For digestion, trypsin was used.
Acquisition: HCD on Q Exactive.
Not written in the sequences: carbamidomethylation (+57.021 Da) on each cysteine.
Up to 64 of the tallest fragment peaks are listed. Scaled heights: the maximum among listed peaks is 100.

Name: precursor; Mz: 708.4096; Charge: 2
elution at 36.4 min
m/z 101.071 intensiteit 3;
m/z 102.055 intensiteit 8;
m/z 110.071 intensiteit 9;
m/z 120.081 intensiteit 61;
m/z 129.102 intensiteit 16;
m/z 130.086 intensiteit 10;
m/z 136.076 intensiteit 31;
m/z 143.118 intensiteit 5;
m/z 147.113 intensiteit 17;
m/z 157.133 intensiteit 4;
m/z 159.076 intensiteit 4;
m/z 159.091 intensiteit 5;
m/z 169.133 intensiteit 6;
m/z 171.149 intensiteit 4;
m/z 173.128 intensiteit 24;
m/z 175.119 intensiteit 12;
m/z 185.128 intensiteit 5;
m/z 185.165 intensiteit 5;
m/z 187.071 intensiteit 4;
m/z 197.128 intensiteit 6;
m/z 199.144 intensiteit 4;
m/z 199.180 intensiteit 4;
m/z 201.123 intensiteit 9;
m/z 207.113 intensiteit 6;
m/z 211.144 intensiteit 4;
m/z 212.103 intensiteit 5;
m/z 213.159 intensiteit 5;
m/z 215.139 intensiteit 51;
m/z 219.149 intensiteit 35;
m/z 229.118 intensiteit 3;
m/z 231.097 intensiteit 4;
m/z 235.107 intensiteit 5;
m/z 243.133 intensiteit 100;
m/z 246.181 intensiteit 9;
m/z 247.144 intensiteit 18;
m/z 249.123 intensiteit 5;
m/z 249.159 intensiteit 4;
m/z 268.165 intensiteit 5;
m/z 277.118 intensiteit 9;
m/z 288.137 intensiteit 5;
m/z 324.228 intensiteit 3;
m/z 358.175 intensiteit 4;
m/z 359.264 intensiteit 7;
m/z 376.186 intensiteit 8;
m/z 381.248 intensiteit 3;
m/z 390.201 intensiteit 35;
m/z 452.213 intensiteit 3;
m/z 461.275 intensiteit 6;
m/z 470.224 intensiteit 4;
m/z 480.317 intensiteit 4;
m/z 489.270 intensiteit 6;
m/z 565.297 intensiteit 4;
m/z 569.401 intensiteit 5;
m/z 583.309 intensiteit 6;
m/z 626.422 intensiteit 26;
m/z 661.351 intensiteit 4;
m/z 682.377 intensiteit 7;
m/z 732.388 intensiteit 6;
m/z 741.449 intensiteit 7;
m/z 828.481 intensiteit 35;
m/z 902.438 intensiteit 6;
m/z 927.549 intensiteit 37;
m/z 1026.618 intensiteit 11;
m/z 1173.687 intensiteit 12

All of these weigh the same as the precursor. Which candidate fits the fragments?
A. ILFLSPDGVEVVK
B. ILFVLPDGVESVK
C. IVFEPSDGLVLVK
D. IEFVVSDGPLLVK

D: IEFVVSDGPLLVK. Number of matched b and y ions: 2 for A, 2 for B, 6 for C and 13 for D.

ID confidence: 0.99
Ion assignments: 147.113: y1; 246.181: y2; 359.264: y3; 569.401: y5; 626.422: y6; 741.449: y7; 828.481: y8; 927.549: y9; 1026.618: y10; 1173.687: y11; 243.133: b2; 390.201: b3; 489.270: b4; 129.102: y1-H2O; 130.086: y1-NH3; 215.139: a2; 461.275: a4; 171.149: internal VV-CO; 185.165: internal LV-CO; 199.144: internal VV; 211.144: internal PL; 213.159: internal LV; 219.149: internal FV-CO; 247.144: internal FV; 249.123: internal EF-CO; 268.165: internal GPL; 277.118: internal EF; 324.228: internal PLL; 358.175: internal EFV-H2O; 376.186: internal EFV; 381.248: internal GPLL; 102.055: imm E; 120.081: imm F